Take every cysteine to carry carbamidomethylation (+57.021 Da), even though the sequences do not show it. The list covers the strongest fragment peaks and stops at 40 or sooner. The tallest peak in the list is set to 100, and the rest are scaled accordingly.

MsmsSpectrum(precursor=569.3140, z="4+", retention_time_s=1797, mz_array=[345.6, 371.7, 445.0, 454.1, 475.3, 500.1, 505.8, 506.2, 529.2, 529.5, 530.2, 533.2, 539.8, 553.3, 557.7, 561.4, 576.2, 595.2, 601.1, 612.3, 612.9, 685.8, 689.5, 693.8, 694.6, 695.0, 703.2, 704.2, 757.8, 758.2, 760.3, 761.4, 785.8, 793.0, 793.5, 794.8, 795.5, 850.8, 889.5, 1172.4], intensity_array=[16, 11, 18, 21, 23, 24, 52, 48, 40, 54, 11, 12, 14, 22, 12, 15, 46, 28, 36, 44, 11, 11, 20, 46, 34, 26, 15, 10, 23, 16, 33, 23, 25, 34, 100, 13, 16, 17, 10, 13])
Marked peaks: {"475.3": "y4", "576.2": "y5", "689.5": "y6", "760.3": "y7", "445.0": "y8++", "506.2": "b9++", "612.3": "b11++", "693.8": "b12++", "757.8": "b13++", "505.8": "b13+++", "793.5": "b14++", "529.5": "b14+++"}
Rank 1: KGDIIKENLDPYQAITIQSK
P(correct): 90%
Molecular formula: C101H168N26O33
Monoisotopic mass: 2273.2267 Da
Mass error: +0.1 ppm
Share of listed intensity explained: 49%
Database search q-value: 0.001

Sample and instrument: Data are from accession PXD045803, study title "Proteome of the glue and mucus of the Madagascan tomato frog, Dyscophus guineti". The sample under study is from Dyscophus guineti. The study asks which proteins give the defensive skin glue of the tomato frog Dyscophus guineti its adhesive properties. Glue (dorsal skin adhesive secretion) and mucus (limb skin secretion) from three adult frogs were compared by label-free shotgun proteomics, searched against a dorsal skin transcriptome. Sample details: time: adult. The proteins had been digested by trypsin. The spectra were recorded on Q Exactive. Fragment m/z values are accurate only to about 0.5.